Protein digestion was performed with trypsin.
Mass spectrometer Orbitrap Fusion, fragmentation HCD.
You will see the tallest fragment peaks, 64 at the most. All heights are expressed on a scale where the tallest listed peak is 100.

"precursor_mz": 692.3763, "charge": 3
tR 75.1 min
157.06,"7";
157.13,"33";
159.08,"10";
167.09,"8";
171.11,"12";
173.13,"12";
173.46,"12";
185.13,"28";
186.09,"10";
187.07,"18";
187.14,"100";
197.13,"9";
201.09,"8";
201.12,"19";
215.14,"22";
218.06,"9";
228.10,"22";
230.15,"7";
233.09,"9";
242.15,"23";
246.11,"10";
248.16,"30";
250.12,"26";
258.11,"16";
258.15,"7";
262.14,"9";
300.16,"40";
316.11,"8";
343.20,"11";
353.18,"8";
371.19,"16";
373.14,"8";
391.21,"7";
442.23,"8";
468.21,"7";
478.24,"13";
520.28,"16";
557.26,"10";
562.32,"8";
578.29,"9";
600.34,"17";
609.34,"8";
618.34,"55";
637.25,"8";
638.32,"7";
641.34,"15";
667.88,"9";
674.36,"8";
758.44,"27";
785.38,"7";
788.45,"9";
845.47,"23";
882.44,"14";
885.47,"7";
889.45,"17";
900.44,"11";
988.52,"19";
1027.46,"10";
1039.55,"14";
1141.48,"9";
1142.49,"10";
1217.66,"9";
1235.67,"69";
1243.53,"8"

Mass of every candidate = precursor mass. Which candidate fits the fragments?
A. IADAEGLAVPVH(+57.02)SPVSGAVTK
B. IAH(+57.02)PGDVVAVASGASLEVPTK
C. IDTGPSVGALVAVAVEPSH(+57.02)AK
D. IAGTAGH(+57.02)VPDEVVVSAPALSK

A fits best. Count the b and y ions that match: 14 for A, 3 for B, 0 for C and 3 for D.

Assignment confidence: good
Fragment annotation:
* 1235.67 = y12
* 618.34 = y12^2
* 300.16 = b3
* 157.13 = a2
* 248.16 = y2
* 185.13 = b2
* 758.44 = y8
* 242.15 = internal-GLA
* 845.47 = y9
* 201.12 = y4-NH3^2
* 187.07 = internal-AD
* 520.28 = y10^2
* 371.19 = b4
* 258.11 = internal-ADA
* 1039.55 = y10
* 478.24 = internal-PVH(+57.02)S
* 171.11 = internal-GL
* 343.20 = a4
* 159.08 = internal-AD-CO
* 557.26 = b6
* 197.13 = internal-VP
* 1217.66 = y12-H2O
* 667.88 = y13^2
* 788.45 = y16^2
* 609.34 = y12-H2O^2
* 353.18 = b4-H2O
* 201.09 = internal-AE
* 674.36 = internal-PVH(+57.02)SPV
* 562.32 = y6
* 316.11 = internal-DAE
* 373.14 = internal-DAEG
* 391.21 = internal-PVH(+57.02)
* 230.15 = y2-H2O